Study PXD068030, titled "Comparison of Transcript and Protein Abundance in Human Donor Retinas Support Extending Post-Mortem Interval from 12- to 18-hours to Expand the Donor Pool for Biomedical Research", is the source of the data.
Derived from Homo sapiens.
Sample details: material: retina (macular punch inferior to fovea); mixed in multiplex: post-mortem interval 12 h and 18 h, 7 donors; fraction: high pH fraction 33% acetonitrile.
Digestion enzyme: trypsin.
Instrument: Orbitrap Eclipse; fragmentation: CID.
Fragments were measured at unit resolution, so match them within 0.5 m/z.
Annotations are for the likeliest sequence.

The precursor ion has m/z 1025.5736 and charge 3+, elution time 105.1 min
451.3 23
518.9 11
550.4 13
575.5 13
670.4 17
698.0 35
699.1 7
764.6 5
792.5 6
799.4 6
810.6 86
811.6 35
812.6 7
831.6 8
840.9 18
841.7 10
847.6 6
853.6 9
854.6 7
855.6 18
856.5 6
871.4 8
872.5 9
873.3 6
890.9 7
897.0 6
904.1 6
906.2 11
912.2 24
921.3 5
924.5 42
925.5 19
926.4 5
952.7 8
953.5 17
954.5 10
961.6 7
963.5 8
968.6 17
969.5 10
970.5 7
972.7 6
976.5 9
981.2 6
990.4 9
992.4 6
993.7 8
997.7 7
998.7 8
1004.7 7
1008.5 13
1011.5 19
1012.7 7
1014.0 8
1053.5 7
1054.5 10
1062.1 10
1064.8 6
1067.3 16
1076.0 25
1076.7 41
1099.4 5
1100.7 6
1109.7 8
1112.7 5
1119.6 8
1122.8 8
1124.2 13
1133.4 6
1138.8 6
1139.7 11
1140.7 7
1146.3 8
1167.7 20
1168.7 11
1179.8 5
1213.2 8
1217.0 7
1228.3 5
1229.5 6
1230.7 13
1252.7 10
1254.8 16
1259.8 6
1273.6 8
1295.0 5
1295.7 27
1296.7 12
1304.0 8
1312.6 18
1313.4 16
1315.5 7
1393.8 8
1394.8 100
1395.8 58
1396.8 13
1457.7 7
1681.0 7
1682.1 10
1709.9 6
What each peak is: 451.3 is y1 | 550.4 is y2 | 698.0 is b9^2 | 810.6 is y4 | 811.6 is y4 M+1 | 840.9 is y12^2 | 855.6 is b12^2 | 912.2 is b13^2 | 924.5 is y5 | 925.5 is y5 M+1 | 953.5 is b5 | 968.6 is b14^2 | 1011.5 is y6 | 1012.7 is y6 M+1 | 1054.5 is b6 | 1067.3 is b16-H2O^2 | 1076.0 is b16^2 | 1124.2 is b17-H2O^2 | 1133.4 is b17^2 | 1139.7 is y7 | 1140.7 is y7 M+1 | 1167.7 is b7 | 1168.7 is b7 M+1 | 1252.7 is y8 | 1295.7 is b8 | 1296.7 is b8 M+1 | 1394.8 is b9 | 1395.8 is b9 M+1 | 1681.0 is y12 | 1709.9 is b12
Matches: {"(tmtpro)-ENEYLTLQVPAFLLQSNPYVK(tmtpro)": "99%"}
Modifications: a TMTpro tag on the N-terminus and a TMTpro tag on K21; Calculated mass: 3073.6985 Da; Backbone bonds with an ion: 13 of 20; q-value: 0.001; Species: Homo sapiens